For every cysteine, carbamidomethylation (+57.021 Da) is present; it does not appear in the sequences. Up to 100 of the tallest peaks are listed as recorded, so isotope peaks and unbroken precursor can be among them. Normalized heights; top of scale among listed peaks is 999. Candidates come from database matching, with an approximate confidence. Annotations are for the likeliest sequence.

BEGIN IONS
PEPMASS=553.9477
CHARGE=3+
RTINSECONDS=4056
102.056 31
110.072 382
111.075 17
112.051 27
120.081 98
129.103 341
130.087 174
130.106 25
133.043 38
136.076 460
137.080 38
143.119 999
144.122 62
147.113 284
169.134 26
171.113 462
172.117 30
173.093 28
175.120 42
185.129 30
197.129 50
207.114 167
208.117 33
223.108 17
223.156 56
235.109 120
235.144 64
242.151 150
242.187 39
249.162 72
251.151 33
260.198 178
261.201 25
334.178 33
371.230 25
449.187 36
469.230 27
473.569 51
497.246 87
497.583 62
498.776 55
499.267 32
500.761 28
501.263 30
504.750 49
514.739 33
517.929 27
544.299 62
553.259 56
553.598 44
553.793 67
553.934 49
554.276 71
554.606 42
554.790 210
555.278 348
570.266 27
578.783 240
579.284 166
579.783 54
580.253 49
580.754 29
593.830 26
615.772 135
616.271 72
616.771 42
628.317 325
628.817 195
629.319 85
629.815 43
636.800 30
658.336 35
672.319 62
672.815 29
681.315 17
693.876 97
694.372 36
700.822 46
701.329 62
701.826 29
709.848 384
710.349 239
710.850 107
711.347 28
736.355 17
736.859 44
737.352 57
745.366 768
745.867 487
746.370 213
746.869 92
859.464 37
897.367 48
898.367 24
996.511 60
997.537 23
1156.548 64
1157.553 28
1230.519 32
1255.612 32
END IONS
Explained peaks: 143.119 -> a2; 745.366 -> y12^2; 745.867 -> y12^2 M+1; 171.113 -> b2; 136.076 -> Y immonium; 709.848 -> y11^2; 110.072 -> H immonium; 129.103 -> y1-H2O; 628.317 -> y10^2; 147.113 -> y1; 578.783 -> y9^2; 710.349 -> y11^2 M+1; 746.370 -> y12^2 M+2; 628.817 -> y10^2 M+1; 260.198 -> y2; 130.087 -> y1-NH3; 207.114 -> internal AY-CO; 579.284 -> y9^2 M+1; 242.151 -> b3; 235.109 -> internal AY; 710.850 -> y11^2 M+2; 746.869 -> y12^2 M+3; 497.246 -> y12^3; 629.319 -> y10^2 M+2; 1156.548 -> y9; 701.329 -> y11-NH3^2; 497.583 -> y12^3 M+1; 144.122 -> a2 M+1; 579.783 -> y9^2 M+2; 473.569 -> y11^3; 700.822 -> b12^2; 736.859 -> y12-NH3^2; 629.815 -> y10^2 M+3; 242.187 -> y2-H2O; 133.043 -> C(cam) immonium; 137.080 -> Y immonium M+1; 859.464 -> y7; 208.117 -> internal AY-CO M+1; 334.178 -> internal AYV; 1255.612 -> y10; 102.056 -> E immonium; 185.129 -> internal LA; 172.117 -> b2 M+1; 501.263 -> y4-NH3; 701.826 -> y11-NH3^2 M+1; 1157.553 -> y9 M+1; 711.347 -> y11^2 M+3; 570.266 -> y9-NH3^2; 261.201 -> y2 M+1; 371.230 -> y3-H2O; 130.106 -> y1-H2O M+1; 111.075 -> H immonium M+1; 736.355 -> y12-H2O^2
Proposed peptides:
1. GLAYVCHQRGEELK: 99%
PTMs: only the fixed ones; Molecular formula: C71H114N22O22S; Calculated monoisotopic mass: 1658.8199 Da; From protein: Glutamine--tRNA ligase (QARS1, P47897); Taxon: Homo sapiens

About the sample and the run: Organism(s): Homo sapiens. The sample: material: cells; extract: HLA class I bound peptides (immunoprecipitation); fraction: SCX fraction 3. Fragmentation | HCD.